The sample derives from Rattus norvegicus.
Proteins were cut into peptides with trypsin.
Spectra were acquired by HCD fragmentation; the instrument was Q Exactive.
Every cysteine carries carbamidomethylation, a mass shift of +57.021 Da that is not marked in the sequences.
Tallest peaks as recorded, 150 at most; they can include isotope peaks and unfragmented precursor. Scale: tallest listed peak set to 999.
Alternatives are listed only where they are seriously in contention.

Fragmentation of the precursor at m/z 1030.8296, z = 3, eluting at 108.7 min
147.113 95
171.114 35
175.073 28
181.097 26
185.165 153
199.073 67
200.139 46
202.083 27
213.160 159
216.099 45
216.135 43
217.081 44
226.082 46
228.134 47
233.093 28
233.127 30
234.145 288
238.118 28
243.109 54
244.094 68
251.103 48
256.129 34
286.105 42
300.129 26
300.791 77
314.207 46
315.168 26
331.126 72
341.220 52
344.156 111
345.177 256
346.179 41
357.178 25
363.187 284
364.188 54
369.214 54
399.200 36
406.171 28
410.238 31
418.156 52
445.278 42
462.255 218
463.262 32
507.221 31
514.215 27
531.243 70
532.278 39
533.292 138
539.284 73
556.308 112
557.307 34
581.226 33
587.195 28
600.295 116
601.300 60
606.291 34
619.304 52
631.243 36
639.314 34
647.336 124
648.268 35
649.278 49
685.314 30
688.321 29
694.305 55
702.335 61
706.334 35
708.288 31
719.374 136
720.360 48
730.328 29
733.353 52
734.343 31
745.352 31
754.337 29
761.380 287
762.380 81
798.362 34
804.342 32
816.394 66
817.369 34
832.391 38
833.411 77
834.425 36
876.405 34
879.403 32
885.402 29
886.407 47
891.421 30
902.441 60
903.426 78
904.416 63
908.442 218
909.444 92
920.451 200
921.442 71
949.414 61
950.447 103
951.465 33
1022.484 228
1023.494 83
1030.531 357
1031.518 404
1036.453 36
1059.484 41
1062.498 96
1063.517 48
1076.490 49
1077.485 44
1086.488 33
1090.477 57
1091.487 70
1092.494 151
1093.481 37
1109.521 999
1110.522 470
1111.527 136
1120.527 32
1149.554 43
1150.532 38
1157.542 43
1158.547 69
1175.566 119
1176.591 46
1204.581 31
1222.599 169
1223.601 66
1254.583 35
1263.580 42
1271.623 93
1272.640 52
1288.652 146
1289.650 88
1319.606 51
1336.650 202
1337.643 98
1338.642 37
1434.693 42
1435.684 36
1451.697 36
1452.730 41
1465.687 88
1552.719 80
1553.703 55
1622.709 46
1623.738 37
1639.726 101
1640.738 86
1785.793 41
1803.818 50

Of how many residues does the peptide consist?
28 residues.

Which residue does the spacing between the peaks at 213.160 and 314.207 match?
With a residue mass of 101.048, threonine (T) matches the gap of 101.047.

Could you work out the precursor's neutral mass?
3089.467 Da. Working: subtract the proton mass 1.00728 from the m/z, then multiply by 3.

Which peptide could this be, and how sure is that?
VITNQYNSPTGLYSSENISNFNNAVESK (prob. 0.99)

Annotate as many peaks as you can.
y1 147.113, internal GL 171.114, internal SS 175.073, a2 185.165, internal SE-H2O 199.073, internal NI-CO 200.139, internal NS 202.083, b2 213.160, internal TN 216.099, y2-H2O 216.135, internal SE 217.081, internal EN-H2O 226.082, internal NI 228.134, internal YS-H2O 233.093, y2 234.145, internal PTG-H2O 238.118, internal NQ 243.109, internal EN 244.094, internal YS 251.103, internal PTG 256.129, internal NNA 300.129, b3 314.207, y6-H2O²⁺ 315.168, internal SEN 331.126, internal TNQ 344.156, y3-H2O 345.177, y3-H2O 13C 346.179, internal ENI 357.178, y3 363.187, internal LYS 364.188, internal PTGL 369.214, internal NNAV 399.200, internal NQY 406.171, b4-H2O 410.238, internal SSEN 418.156, y4 462.255, y4 13C 463.262, internal TNQY 507.221, internal PTGLY 532.278, y5 533.292, b5-NH3 539.284, b5 556.308, b5 13C 557.307, internal PTGLYS 619.304, y6 647.336, b6-NH3 702.335, b6 719.374, y13²⁺ 733.353, y7 761.380, y7 13C 762.380, b7-NH3 816.394, b7 833.411, y8-NH3 891.421, b8-H2O 902.441, b8-NH3 903.426, y8 908.442, y8 13C 909.444, b8 920.451, y9 1022.484, y9 13C 1023.494, y10-NH3 1092.494, y10 1109.521, y10 13C 1110.522, y10 13C2 1111.527, y21-H2O²⁺ 1120.527, b11-H2O 1157.542, b11-NH3 1158.547, b11 1175.566, y11-H2O 1204.581, y11 1222.599, y11 13C 1223.601, b12-NH3 1271.623, b12 1288.652, b12 13C 1289.650, y12-NH3 1319.606, y12 1336.650, y12 13C 1337.643, y12 13C2 1338.642, b13-NH3 1434.693, b13-NH3 13C 1435.684, b13 1451.697, y13 1465.687, y14 1552.719, y15-NH3 1622.709, y16-NH3 1785.793

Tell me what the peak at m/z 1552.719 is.
The signal at m/z 1552.719 corresponds to y14, namely the last 14 residues (SENISNFNNAVESK), charge 1+.

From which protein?
PDZ and LIM domain protein 1 (Pdlim1, P52944), residues 137 to 164.

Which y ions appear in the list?
y1, y2, y3, y4, y5, y6, y7, y8, y9, y10, y11, y12, y13 and y14.

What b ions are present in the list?
b2, b3, b5, b6, b7, b8, b11, b12 and b13.